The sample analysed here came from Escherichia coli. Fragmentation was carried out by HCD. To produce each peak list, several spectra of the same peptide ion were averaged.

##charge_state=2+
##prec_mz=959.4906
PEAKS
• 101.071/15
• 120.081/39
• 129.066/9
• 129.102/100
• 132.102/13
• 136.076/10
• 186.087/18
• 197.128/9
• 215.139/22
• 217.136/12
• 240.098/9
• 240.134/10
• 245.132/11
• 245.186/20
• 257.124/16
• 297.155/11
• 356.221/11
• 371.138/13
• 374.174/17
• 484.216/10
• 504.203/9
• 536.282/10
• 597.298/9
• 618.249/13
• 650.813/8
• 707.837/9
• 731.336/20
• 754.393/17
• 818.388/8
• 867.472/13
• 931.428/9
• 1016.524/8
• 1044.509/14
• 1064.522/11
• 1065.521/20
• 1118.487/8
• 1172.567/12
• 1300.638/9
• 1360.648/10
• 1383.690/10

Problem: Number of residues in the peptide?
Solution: It has 17 residues.

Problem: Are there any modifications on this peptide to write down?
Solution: No reportable modification.

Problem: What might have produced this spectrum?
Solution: GQKPGEGYNIQQMLEIL
Conf.: high

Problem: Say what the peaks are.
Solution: immonium Q at 101.07, y1 at 132.10, immonium Y at 136.08, b2 at 186.09, y2 at 245.19, b3-NH3 at 297.16, y3-H2O at 356.22, internal-MLE at 374.17, internal-PGEGY at 504.20, b6 at 597.30, internal-PGEGYN at 618.25, b12 2+ at 650.81, b9 at 931.43, a10 at 1016.52, b10 at 1044.51, b11 at 1172.57

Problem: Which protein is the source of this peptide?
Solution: Protein YchN (ychN, P0AB52), residues 52 to 68.

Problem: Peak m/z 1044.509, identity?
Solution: It is b10 at m/z 1044.509: the first 10 residues (GQKPGEGYNI), charge 1+.

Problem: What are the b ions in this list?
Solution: b2, b6, b9, b10, b11 and b12.

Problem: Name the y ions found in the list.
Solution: y1 and y2.